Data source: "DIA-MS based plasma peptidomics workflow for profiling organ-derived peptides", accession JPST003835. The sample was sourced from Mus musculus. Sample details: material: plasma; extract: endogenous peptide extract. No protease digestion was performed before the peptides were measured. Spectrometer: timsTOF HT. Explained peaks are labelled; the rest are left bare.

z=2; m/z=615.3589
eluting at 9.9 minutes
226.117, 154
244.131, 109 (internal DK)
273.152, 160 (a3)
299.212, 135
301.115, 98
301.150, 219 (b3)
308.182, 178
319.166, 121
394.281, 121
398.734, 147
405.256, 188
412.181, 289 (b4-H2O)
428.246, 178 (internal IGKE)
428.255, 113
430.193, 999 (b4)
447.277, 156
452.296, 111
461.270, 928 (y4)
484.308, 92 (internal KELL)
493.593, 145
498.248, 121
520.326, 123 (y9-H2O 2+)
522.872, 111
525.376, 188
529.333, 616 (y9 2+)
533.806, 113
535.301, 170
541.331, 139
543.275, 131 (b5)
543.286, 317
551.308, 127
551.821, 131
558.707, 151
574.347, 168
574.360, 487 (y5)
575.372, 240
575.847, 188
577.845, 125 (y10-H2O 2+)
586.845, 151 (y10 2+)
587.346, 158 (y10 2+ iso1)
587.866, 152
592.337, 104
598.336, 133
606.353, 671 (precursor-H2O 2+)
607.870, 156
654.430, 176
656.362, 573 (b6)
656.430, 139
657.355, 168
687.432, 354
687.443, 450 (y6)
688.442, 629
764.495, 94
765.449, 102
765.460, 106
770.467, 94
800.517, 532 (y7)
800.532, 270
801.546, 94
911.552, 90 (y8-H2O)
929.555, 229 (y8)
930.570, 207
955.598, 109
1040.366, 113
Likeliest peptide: GDKELLIGKEK
Assignment confidence: 99%
Modifications: none; Chemical formula: C54H96N14O18; Calculated mass: 1228.7027 Da; Mass error: +0.4 ppm